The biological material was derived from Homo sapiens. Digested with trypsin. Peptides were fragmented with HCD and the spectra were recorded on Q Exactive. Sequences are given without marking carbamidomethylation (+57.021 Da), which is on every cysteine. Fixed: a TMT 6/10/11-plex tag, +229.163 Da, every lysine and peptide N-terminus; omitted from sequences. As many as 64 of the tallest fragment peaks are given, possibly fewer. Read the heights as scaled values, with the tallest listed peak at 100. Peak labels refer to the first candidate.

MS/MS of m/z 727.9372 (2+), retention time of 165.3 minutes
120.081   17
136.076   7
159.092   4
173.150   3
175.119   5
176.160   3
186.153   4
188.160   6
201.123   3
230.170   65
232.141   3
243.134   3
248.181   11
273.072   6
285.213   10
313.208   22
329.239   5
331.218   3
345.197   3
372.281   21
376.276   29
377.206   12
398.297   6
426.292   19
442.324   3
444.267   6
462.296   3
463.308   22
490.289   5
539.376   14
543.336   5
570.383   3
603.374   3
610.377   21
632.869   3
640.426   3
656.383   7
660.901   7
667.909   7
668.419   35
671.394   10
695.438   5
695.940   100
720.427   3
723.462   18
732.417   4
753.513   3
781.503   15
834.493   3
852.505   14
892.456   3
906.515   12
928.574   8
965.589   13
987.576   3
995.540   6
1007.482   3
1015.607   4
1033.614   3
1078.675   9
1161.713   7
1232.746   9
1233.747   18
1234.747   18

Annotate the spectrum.
y1 (376.276), y2 (463.308), y3 (610.377), y4 (723.462), y5 (852.505), y6 (965.589), y7 (1078.675), b1 (377.206), b2 (490.289), b3 (603.374), b4 (732.417), y5-H2O (834.493), b2-CH4SO (426.292), b3-CH4SO (539.376), b4-CH4SO (668.419), b5-CH4SO (781.503), b6-CH4SO (928.574), b7-CH4SO (1015.607), a2 (462.296), precursor-CH4SO++ (695.940), imm. F (120.081), intact tag (230.170)

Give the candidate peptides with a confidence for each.
M(+15.99)ILELFSK
P(correct): 0.99

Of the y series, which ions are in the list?
y1, y2, y3, y4, y5, y6 and y7.

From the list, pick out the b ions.
b1, b2, b3 and b4.

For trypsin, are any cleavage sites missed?
Zero.